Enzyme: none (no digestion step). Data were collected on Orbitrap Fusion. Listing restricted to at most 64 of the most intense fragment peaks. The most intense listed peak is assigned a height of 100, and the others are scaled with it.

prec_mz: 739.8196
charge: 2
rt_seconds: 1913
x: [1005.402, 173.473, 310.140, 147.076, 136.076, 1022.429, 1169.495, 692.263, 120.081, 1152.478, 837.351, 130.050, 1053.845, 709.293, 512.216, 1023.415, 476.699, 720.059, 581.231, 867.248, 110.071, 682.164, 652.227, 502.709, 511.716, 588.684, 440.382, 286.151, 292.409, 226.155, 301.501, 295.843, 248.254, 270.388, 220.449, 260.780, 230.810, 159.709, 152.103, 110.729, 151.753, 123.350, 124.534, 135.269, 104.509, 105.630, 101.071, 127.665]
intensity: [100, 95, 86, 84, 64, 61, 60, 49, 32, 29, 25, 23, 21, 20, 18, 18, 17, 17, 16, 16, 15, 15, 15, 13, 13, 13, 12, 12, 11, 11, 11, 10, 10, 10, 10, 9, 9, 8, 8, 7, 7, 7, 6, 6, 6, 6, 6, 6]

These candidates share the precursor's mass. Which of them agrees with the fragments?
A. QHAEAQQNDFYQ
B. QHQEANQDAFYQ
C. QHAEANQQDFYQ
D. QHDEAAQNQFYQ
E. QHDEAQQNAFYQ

E = QHDEAQQNAFYQ. The b and y ion matches total 5 for A, 5 for B, 5 for C, 6 for D and 8 for E.

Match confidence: 99%
Annotation: 147.076 is y1+ +Q, 310.140 is y2+ +Y, 581.231 is b5+, 709.293 is b6+ +Q, 837.351 is b7+ +Q, 1022.429 is b9+ +NA, 511.716 is b9++, 1169.495 is b10+ +F, 130.050 is y1-NH3+, 692.263 is b6-NH3+, 1005.402 is b9-NH3+, 502.709 is b9-H2O++, 1152.478 is b10-NH3+, 101.071 is a1+, 110.071 is Imm-H, 120.081 is Imm-F, 136.076 is Imm-Y